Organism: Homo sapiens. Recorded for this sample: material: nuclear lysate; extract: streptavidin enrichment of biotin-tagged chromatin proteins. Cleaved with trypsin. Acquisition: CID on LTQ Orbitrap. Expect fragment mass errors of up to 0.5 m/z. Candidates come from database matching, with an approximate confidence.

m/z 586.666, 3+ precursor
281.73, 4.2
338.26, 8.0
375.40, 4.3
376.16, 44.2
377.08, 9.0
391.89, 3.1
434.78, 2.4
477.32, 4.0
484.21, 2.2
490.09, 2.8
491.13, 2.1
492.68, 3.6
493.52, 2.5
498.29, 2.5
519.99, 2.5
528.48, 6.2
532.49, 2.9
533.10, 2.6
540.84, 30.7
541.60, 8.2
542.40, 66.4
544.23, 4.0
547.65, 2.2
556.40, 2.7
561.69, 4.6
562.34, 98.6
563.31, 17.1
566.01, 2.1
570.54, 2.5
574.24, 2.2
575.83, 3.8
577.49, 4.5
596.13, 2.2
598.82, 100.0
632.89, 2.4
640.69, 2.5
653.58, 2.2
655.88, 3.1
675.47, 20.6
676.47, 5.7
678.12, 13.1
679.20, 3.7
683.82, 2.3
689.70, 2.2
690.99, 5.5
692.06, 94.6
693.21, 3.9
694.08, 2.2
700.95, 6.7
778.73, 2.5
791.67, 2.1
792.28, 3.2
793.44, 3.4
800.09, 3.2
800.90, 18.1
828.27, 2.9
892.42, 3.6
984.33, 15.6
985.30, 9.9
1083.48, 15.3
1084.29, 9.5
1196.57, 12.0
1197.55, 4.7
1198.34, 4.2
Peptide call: [TMT6plex]-FIYESDVLWK[TMT6plex]
Certainty: confident, 99%
Chemical formula: C80[13C]8H130N14[15N]2O21
Calculated mass: 1756.9806 Da
Share of listed intensity explained: 71%
Cleavages seen: 4 of 9
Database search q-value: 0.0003
Taxon: Homo sapiens
Precursor neutral mass: 1756.976 Da
Residues the ladder does not order: F1-D6
Identified fragments:
| m/z | ion |
|---|---|
| 598.82 | b8(2+) |
| 562.34 | y2 |
| 692.06 | b9(2+) |
| 542.40 | b7(2+) |
| 376.16 | y1 |
| 675.47 | y3 |
| 563.31 | y2 13C |
| 984.33 | b6 |
| 1083.48 | b7 |
| 1196.57 | b8 |
| 985.30 | b6 13C |
| 1084.29 | b7 13C |
| 338.26 | y3(2+) |
| 676.47 | y3 13C |
| 1197.55 | b8 13C |
| 492.68 | b6(2+) |